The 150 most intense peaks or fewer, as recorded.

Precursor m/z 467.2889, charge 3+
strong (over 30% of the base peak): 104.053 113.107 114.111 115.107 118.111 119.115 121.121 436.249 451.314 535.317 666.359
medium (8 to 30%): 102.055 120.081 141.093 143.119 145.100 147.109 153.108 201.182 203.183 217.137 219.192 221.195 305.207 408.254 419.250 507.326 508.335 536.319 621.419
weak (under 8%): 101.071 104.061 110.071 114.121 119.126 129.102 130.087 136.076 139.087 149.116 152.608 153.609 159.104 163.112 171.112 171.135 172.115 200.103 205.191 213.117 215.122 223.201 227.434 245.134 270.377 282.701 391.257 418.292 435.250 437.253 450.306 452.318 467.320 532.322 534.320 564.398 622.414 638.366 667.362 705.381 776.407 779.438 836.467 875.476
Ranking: {"[+304.2054]-MVMLGLK[+304.2054]": "99%"}
Modifications: an iTRAQ 8-plex tag on the N-terminus and an iTRAQ 8-plex tag on K7
Chemical formula: C49[13C]14H114N14[15N]2O14S2
Precursor mass error: -7.4 ppm
Matched intensity: 69%
Bonds covered: 6 of 6
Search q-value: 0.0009
Order taken from the database: none
Annotated peaks: 104.05 is imm M, 113.11 is tag reporter, 114.11 is tag reporter, 114.12 is tag reporter, 115.11 is tag reporter, 118.11 is tag reporter, 119.12 is tag reporter, 121.12 is tag reporter, 171.11 is int. LG, 282.70 is y2++, 305.21 is whole tag, 408.25 is a1+, 436.25 is b1+, 437.25 is b1+ M+1, 451.31 is y1+, 452.32 is y1+ M+1, 507.33 is a2+, 535.32 is b2+, 536.32 is b2+ M+1, 564.40 is y2+, 621.42 is y3+, 638.37 is a3+, 666.36 is b3+, 667.36 is b3+ M+1, 779.44 is b4+, 836.47 is b5+

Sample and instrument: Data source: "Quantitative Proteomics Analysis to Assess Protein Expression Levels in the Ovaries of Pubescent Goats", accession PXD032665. Taxonomy: Capra hircus. The proteins were cleaved with trypsin. Data acquired on Q Exactive HF.